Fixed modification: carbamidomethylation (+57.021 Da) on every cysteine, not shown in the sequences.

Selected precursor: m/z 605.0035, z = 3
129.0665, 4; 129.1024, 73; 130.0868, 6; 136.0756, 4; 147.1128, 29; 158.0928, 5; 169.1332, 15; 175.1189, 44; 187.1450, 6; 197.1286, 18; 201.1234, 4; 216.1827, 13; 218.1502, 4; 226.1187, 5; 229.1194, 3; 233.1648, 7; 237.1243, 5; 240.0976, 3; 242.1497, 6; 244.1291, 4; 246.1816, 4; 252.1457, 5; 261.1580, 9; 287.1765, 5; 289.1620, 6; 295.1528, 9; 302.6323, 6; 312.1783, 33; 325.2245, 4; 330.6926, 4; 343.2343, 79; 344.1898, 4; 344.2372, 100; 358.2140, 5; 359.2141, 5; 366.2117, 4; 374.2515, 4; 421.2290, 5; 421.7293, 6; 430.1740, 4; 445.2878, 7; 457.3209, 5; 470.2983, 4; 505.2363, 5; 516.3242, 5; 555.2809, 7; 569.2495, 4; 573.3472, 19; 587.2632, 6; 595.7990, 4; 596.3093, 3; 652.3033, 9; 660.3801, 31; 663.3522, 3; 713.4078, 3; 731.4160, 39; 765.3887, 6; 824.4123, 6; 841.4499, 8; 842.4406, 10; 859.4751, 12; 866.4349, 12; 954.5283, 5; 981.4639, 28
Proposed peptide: LDKLQENLQASGAAAKR, high, 99%
Mods: none
Mass error: +1.8 ppm
Intensity explained: 30%
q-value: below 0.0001
Protein match: MICOS complex subunit MIC60 (EmuJ_000851600, A0A068Y803)
Residues: 245-261
Protein's organism: Echinococcus multilocularis
Fragment annotation:
175.1189: y1
731.4160: y8
660.3801: y7
573.3472: y6
859.4751: y9
842.4406: y9-NH3
841.4499: b7
445.2878: y4
421.7293: y9-NH3++
824.4123: b7-NH3
516.3242: y5
421.2290: b7++
954.5283: b8
287.1765: y6++
158.0928: y1-NH3
470.2983: b4
201.1234: a2
330.6926: y7++
366.2117: y8++
374.2515: y3
229.1194: b2
713.4078: y8-H2O
663.3522: y13-H2O++

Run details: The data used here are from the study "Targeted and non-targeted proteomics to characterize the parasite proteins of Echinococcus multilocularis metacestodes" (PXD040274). Biological source: Echinococcus multilocularis. Experimental condition: material: metacestode vesicle tissue; method: nanoLC C18, Q Exactive, data-dependent label-free. Protease for the digest: trypsin. Fragmentation was carried out by HCD.